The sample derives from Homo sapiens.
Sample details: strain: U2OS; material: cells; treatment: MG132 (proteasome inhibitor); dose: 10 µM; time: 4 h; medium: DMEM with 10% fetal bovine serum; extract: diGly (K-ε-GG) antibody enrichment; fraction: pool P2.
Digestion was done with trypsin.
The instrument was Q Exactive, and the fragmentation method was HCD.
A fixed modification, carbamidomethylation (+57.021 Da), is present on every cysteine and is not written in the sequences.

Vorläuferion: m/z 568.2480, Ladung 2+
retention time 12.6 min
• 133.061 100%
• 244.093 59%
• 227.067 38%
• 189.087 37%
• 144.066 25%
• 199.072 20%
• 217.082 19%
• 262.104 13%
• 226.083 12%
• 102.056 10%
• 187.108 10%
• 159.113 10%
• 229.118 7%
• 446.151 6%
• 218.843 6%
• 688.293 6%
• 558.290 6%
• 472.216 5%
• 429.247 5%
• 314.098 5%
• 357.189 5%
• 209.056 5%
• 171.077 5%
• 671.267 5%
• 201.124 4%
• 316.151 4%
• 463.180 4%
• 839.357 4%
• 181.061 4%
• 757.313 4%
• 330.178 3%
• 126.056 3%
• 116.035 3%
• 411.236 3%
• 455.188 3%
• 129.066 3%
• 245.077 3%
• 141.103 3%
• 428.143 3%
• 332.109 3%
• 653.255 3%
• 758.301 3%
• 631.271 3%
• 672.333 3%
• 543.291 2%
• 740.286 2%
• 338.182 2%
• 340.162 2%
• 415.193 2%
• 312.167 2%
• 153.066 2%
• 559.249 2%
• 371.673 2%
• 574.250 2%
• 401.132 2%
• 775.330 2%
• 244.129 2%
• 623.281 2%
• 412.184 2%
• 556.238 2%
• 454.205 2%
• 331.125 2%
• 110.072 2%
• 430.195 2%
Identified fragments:
y1: 133.061
y2: 262.104
b2: 217.082
b3: 332.109
b4: 446.151
b5: 688.293
b6: 775.330
y1-NH3: 116.035
y2-H2O: 244.093
y2-NH3: 245.077
y4-H2O: 430.195
y5-H2O: 672.333
b2-H2O: 199.072
b3-H2O: 314.098
b4-H2O: 428.143
b5-NH3: 671.267
b6-H2O: 757.313
b6-NH3: 758.301
a2: 189.087
parent-H2O 2+: 559.249
int(SV-CO): 159.113
int(SV): 187.108
int(VE-CO): 201.124
int(VE): 229.118
int(K(gg)S-H2O): 312.167
int(SVE): 316.151
int(K(gg)S): 330.178
int(TDN): 331.125
int(NK(gg)): 357.189
int(K(gg)SV-H2O): 411.236
int(K(gg)SV): 429.247
int(DNK(gg)): 472.216
int(NK(gg)SV): 543.291
int(K(gg)SVE): 558.290
Imm-E: 102.056
First choice: DTDNK(gg)SVEN - 99%
PTMs: a diglycine remnant of ubiquitin on K5
Bond coverage: 7 of 8
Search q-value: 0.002
Protein: Splicing regulator ARVCF (ARVCF, O00192)
Observed mass: 1134.481 Da
Order taken from the database: D1-T2